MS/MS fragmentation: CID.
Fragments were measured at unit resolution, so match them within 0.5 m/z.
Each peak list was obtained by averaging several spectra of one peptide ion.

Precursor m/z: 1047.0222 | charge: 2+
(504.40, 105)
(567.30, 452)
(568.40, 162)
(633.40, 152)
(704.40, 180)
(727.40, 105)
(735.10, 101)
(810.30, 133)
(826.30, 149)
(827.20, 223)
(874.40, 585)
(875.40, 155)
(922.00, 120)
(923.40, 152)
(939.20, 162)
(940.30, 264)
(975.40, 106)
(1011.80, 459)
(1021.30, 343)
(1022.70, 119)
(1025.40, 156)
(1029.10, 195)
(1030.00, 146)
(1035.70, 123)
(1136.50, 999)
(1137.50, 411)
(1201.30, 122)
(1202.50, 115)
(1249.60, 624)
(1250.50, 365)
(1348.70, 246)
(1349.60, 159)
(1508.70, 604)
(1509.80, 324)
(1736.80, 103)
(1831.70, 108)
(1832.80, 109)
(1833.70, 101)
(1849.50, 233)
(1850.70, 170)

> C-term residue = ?
K = lysine.

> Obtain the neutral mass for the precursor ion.
The calculation (m/z − 1.00728) × 2 returns 2092.030 Da.

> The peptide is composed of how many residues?
Residues: 18.

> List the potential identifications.
ENNNLC(cam)VIDFGLAEFLPK
Confidence: very high
Other contenders: none

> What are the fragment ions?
{"504.40": "y4", "633.40": "y5", "704.40": "y6", "874.40": "y8", "1021.30": "y9", "1136.50": "y10", "1249.60": "y11", "1348.70": "y12", "1508.70": "y13", "1736.80": "b15", "567.30": "b5-H2O", "727.40": "b6-H2O", "826.30": "b7-H2O", "827.20": "b7-NH3", "939.20": "b8-H2O", "940.30": "b8-NH3", "1201.30": "b10-H2O", "1831.70": "b16-H2O", "568.40": "b5-H2O+i", "875.40": "y8+i", "1137.50": "y10+i", "1250.50": "y11+i", "1349.60": "y12+i", "1509.80": "y13+i"}

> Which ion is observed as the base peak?
The peak at m/z 1136.50 belongs to y10, i.e. the last 10 residues (DFGLAEFLPK), charge 1+.

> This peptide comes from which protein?
Serine/threonine-protein kinase ppk34 (ppk34, Q9UU87), residues 210 to 227.

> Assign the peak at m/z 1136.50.
At m/z 1136.50: y10, corresponding to the last 10 residues (DFGLAEFLPK), charge 1+.

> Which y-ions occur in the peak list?
y4, y5, y6, y8, y9, y10, y11, y12 and y13.